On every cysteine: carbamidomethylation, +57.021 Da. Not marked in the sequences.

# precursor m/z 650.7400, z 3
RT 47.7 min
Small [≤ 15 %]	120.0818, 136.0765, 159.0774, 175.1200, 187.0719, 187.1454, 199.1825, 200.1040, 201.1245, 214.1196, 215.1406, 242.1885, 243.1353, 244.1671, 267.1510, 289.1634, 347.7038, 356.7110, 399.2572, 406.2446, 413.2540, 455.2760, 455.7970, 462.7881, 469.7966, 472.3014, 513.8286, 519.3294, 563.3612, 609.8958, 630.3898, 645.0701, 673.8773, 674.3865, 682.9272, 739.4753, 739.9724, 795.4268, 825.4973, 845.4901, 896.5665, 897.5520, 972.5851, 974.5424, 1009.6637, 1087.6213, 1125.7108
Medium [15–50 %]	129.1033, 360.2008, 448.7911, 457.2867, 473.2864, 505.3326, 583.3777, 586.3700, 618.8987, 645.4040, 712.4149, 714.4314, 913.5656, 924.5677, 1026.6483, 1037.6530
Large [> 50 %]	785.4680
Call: RLNAKEIVLKAQILAGGR
Assignment confidence: near certain, 99%
Modifications: none | Calculated monoisotopic mass: 1949.1898 Da | Error: +4.3 ppm | Intensity explained: 69% | Bonds covered: 13 of 17 | Protein: Succinate--CoA ligase [GDP-forming] subunit beta, mitochondrial (SUCLG2, Q96I99) | Residues: 74-91 | Precursor neutral mass: 1949.198 Da | Order taken from the database: L2-A4, K5-E6
Peak annotations: 175.1200 y_1 | 200.1040 internal-AQ | 215.1406 internal-EI-CO | 242.1885 internal-LK | 243.1353 internal-EI | 289.1634 y_3 | 347.7038 b_6-H2O²⁺ | 356.7110 b_6²⁺ | 360.2008 y_4 | 413.2540 b_7²⁺ | 455.2760 b_4 | 457.2867 y_9²⁺ | 462.7881 b_8²⁺ | 473.2864 y_5 | 513.8286 y_10²⁺ | 519.3294 b_9²⁺ | 563.3612 y_11²⁺ | 586.3700 y_6 | 609.8958 b_11-H2O²⁺ | 618.8987 b_11²⁺ | 645.0701 precursor-NH3³⁺ | 645.4040 precursor-NH3³⁺ 13C | 682.9272 b_12²⁺ | 712.4149 b_6 | 714.4314 y_7 | 739.4753 b_13²⁺ | 739.9724 b_13²⁺ 13C | 785.4680 y_8 | 825.4973 b_7 | 897.5520 y_17²⁺ | 913.5656 y_9 | 924.5677 b_8 | 1009.6637 a_9 | 1026.6483 y_10 | 1037.6530 b_9 | 1125.7108 y_11

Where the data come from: Sample source (organism): Homo sapiens. Cleaved with trypsin. Tandem mass spectra were obtained by HCD.